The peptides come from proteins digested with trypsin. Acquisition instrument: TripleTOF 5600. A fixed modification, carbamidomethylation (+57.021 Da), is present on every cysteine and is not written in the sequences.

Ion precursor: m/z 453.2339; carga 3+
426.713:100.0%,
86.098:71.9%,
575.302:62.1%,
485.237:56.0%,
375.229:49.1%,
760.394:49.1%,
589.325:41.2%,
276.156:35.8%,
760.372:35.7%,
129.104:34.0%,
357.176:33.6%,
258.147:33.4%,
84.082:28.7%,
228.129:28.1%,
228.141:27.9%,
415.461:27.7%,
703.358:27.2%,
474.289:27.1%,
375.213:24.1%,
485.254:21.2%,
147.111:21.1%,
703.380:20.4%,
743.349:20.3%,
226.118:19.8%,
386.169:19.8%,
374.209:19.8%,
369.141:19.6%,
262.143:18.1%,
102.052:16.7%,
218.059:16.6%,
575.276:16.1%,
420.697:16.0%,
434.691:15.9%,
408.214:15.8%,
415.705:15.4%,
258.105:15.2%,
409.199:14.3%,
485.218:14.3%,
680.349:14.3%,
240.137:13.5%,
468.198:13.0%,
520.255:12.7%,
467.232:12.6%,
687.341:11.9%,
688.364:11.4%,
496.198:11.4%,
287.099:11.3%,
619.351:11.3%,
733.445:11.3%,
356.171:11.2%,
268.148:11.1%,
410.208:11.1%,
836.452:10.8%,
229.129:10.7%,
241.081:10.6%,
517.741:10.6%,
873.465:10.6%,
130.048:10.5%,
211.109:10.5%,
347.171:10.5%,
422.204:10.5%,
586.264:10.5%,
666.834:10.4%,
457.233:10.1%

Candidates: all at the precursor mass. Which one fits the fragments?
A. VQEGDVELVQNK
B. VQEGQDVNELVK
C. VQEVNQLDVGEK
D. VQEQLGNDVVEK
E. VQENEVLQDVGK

D, peptide VQEQLGNDVVEK.

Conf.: 0.99
Fragment annotation: {"immonium L/I": 86.098, "b4": 485.237, "y3": 375.229, "y7": 760.394, "y5": 589.325, "y2": 276.156, "y1-18": 129.104, "b3": 357.176, "y2-18": 258.147, "immonium K-17": 84.082, "y6": 703.358, "y4": 474.289, "y1": 147.111, "y7-17": 743.349, "internal-QEQ": 386.169, "b4-18": 467.232, "internal-GND": 287.099, "y8": 873.465, "b2-17": 211.109}